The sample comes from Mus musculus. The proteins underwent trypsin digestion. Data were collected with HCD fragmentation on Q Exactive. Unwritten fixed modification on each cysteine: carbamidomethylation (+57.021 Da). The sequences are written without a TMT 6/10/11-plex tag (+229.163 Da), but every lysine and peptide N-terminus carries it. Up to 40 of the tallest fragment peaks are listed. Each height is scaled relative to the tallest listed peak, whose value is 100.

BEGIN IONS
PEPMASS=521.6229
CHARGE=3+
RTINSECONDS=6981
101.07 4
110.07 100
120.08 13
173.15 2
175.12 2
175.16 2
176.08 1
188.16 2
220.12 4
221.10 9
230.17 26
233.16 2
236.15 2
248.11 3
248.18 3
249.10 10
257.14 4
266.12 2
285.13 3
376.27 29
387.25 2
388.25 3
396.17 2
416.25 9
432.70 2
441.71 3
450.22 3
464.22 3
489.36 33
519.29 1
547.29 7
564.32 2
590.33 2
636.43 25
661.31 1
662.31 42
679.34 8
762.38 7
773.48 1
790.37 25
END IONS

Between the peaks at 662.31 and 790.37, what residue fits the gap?
The separation is 128.06, consistent with glutamine (Q) at residue mass 128.06.

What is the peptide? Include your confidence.
WMDQHFLK [99%]

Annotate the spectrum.
110.07 is imm. H | 662.31 is b(3) | 489.36 is y(2) | 376.27 is y(1) | 230.17 is cleaved tag | 636.43 is y(3) | 790.37 is b(4) | 120.08 is imm. F | 416.25 is b(1) | 547.29 is b(2) | 762.38 is a(4) | 257.14 is int(HF-CO) | 101.07 is imm. Q | 464.22 is b(5) 2+ | 285.13 is int(HF) | 388.25 is a(1) | 387.25 is y(4) 2+ | 266.12 is int(QH) | 773.48 is y(4) | 519.29 is a(2)

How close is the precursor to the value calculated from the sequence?
The calculated m/z is 521.6233, so the error is -0.8 ppm.